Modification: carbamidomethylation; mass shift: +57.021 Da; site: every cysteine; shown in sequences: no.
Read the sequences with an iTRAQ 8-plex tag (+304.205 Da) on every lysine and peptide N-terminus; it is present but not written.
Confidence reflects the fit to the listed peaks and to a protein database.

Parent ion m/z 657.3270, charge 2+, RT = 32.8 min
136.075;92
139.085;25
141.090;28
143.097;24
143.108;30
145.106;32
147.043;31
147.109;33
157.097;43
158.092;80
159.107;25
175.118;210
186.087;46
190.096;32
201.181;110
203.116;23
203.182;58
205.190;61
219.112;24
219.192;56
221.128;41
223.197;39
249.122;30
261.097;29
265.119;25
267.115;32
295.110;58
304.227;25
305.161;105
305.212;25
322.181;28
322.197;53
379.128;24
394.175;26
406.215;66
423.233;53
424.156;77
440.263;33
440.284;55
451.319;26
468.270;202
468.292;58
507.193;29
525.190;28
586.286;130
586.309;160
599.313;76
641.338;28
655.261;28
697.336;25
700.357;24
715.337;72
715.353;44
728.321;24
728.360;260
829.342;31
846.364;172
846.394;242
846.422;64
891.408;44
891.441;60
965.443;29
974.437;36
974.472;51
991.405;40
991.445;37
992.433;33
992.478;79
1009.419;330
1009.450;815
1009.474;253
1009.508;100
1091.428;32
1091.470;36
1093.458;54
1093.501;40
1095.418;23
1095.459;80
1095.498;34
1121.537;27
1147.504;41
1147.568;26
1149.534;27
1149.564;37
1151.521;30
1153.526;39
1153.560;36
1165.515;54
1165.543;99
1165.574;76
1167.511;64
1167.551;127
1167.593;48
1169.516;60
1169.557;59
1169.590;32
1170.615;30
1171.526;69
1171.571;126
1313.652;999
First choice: YMEYTFR, almost certain
Mods: only the fixed ones | Molecular formula: C54[13C]7H88N13[15N]O16S | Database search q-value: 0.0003 | Observed mass: 1312.639 Da | Order not fixed by the main ion series: none
Fragment assignments: precursor (1313.652) | b3 (728.360) | y6 (846.394) | y1 (175.118) | b1 (468.270) | y4 (586.309) | y2-NH3 (305.161) | Y immonium (136.075) | y1-NH3 (158.092) | b5 (992.478) | b2 (599.313) | y5 (715.337) | y3-NH3 (406.215) | a1 (440.284) | y3 (423.233) | b5-H2O (974.472) | b4 (891.408) | y6-NH3 (829.342) | y2 (322.181) | b6-H2O (1121.537) | cleaved tag (305.212) | y5-H2O (697.336) | a3 (700.357)

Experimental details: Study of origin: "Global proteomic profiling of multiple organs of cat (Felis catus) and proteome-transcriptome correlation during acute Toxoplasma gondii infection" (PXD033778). This one is from Felis catus. Recorded for this sample: time: 7 days post-infection. Protease for the digest: trypsin. Instrument of acquisition: TripleTOF 5600.